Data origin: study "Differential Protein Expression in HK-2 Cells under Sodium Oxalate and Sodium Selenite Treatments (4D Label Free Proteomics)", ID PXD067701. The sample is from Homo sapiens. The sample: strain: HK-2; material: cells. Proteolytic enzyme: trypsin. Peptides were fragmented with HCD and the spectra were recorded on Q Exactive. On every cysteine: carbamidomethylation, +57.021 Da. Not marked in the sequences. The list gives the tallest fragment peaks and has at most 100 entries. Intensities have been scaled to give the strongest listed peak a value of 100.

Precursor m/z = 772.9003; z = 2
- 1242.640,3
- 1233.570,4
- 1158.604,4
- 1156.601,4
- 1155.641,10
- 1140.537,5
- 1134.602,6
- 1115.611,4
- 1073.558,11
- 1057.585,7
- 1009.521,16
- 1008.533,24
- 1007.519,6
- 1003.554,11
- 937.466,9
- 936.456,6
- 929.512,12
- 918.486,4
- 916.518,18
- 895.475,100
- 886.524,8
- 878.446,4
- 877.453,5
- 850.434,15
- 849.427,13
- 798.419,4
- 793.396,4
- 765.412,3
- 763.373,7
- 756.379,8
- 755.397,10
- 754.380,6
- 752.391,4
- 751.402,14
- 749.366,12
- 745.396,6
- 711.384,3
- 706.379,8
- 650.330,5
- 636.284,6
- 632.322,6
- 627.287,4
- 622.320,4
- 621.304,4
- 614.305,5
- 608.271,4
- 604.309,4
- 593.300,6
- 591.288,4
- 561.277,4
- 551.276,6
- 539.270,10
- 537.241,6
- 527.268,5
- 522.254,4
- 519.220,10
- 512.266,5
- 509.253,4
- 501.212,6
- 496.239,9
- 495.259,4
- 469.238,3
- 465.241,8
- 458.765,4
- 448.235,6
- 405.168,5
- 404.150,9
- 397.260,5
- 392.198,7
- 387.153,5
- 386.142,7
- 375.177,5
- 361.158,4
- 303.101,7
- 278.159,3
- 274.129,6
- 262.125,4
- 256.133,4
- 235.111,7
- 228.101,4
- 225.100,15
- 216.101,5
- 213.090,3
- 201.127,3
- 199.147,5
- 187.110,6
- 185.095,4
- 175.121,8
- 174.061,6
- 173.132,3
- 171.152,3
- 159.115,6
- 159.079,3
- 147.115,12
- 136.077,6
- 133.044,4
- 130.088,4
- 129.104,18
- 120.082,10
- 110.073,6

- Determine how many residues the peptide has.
  It has 15 residues.

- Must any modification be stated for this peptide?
  None to report.

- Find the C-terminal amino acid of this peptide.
  K, lysine.

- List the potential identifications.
  ASSGSFLPSANEHLK, probability 99%

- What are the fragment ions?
    110.073 immonium H
  120.082 immonium F
  129.104 y1-H2O
  130.088 y1-NH3
  147.115 y1
  159.079 b2
  228.101 b3-H2O
  256.133 int(PSA)
  397.260 y3
  448.235 y8²⁺
  519.220 b6-H2O
  537.241 b6
  622.320 y5-H2O
  632.322 b7-H2O
  636.284 int(PSANEH)
  650.330 y12²⁺
  711.384 y6
  798.419 y7
  877.453 y8-H2O
  878.446 y8-NH3
  895.475 y8
  1008.533 y9
  1155.641 y10
  1242.640 y11

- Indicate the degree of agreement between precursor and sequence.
  Error +14.9 ppm vs. calculated m/z 772.8888.